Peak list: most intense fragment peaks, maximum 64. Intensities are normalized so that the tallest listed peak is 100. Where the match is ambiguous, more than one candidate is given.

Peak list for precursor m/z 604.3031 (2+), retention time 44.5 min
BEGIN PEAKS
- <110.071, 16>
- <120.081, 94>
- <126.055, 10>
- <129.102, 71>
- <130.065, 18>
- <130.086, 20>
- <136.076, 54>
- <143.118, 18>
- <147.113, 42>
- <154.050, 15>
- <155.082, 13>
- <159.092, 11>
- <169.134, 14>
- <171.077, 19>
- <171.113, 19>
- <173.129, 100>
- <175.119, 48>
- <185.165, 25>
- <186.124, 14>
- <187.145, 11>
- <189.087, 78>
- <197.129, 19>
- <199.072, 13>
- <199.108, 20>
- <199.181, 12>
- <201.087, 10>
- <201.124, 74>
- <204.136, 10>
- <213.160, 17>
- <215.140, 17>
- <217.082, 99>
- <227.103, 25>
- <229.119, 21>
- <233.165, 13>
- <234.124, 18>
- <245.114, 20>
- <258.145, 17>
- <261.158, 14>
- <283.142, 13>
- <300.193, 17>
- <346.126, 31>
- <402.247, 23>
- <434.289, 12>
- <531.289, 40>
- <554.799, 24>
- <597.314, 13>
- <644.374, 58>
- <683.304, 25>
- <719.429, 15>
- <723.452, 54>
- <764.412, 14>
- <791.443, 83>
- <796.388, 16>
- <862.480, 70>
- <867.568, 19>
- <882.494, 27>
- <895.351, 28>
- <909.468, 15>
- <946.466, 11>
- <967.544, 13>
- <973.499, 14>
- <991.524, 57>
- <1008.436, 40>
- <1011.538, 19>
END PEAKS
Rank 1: not identified

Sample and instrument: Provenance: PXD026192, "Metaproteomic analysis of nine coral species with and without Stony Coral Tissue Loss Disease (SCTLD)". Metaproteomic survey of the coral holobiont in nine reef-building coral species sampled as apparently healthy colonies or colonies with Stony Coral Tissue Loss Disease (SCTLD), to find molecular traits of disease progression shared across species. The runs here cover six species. Sample details: organism: Pseudodiploria clivosa; material: coral nubbin (tissue with skeleton). The proteins underwent trypsin digestion. MS/MS acquired on Orbitrap Fusion Lumos.